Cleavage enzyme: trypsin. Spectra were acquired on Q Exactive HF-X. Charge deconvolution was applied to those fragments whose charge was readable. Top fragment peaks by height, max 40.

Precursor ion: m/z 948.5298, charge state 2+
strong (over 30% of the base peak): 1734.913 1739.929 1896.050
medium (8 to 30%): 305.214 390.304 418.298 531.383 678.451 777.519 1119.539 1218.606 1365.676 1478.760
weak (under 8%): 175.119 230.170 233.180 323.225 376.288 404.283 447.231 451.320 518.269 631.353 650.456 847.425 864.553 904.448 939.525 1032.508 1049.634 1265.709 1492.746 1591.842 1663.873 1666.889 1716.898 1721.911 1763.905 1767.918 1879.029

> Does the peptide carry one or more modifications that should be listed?
Yes, record a TMTpro tag on the N-terminus.

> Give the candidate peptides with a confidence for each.
#1 [TMTpro]-ILFVSQGSELASQGR: 99%

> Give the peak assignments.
{"y(1)": 175.119, "intact tag": 305.214, "a(1)": 390.304, "b(1)": 418.298, "y(4)": 447.231, "y(5)": 518.269, "b(2)": 531.383, "y(6)": 631.353, "a(3)": 650.456, "b(3)": 678.451, "b(4)": 777.519, "y(8)": 847.425, "b(5)": 864.553, "y(9)": 904.448, "p-18^2": 939.525, "y(10)": 1032.508, "b(7)": 1049.634, "y(11)": 1119.539, "y(12)": 1218.606, "b(9)": 1265.709, "y(13)": 1365.676, "y(14)": 1478.760, "p": 1896.050}